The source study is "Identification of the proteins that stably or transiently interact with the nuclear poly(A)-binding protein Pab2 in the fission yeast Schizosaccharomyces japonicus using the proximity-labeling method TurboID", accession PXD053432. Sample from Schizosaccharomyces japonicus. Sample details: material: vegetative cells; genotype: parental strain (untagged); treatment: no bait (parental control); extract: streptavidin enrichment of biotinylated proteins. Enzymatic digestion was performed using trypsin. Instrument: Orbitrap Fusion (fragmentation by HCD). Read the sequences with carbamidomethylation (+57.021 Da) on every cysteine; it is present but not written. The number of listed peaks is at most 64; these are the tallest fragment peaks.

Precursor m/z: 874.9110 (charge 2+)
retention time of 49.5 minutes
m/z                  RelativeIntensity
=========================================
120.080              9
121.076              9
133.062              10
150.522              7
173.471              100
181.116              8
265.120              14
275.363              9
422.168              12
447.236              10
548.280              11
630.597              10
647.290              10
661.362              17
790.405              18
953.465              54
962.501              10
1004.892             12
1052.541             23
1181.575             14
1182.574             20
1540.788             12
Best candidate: EYFQEVYELTGSQR
Probability correct: 99%
Other candidates: none found
Theoretical neutral mass: 1747.8053 Da
Mass error: +1.2 ppm
Explained intensity: 51%
Source protein: Fatty acid synthase subunit beta (fas1, B6K5Y1)
Organism: Schizosaccharomyces japonicus
Order taken from the database: E1-Q4, G11-R14
Peak labels:
  120.080 F immonium
  265.120 a2
  422.168 b3-H2O
  447.236 y4
  548.280 y5
  661.362 y6
  790.405 y7
  953.465 y8
  1052.541 y9
  1181.575 y10
  1182.574 y10 iso1